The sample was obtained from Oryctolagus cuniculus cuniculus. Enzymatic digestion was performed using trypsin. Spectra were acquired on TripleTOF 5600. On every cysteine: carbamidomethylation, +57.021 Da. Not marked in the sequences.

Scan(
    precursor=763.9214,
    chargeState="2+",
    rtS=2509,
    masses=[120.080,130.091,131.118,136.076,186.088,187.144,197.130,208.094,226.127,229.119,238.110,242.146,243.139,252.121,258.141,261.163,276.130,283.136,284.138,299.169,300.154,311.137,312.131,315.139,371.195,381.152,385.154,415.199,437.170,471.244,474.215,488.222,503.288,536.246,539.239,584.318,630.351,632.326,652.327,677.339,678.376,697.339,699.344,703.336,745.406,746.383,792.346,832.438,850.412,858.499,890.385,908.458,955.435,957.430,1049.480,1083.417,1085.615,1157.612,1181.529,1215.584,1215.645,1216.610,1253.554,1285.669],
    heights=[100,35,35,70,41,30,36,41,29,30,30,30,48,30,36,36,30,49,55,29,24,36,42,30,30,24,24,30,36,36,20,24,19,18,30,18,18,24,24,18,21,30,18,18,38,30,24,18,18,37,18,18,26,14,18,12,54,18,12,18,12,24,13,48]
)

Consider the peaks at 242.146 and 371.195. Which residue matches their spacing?
A difference of 129.049 is observed; it matches glutamate (E), residue mass 129.043.

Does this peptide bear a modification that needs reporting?
No, none to report.

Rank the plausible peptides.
{"LQEANLLLEDIQK": 0.99}

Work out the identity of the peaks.
y9: 1085.615
y6: 745.406
y7: 858.499
y2-NH3: 258.141
b2: 242.146
b3: 371.195
b5-NH3: 539.239
y5: 632.326
b6-NH3: 652.327
y4: 503.288

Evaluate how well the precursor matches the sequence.
Theoretical m/z = 763.9249, thus error = -4.5 ppm.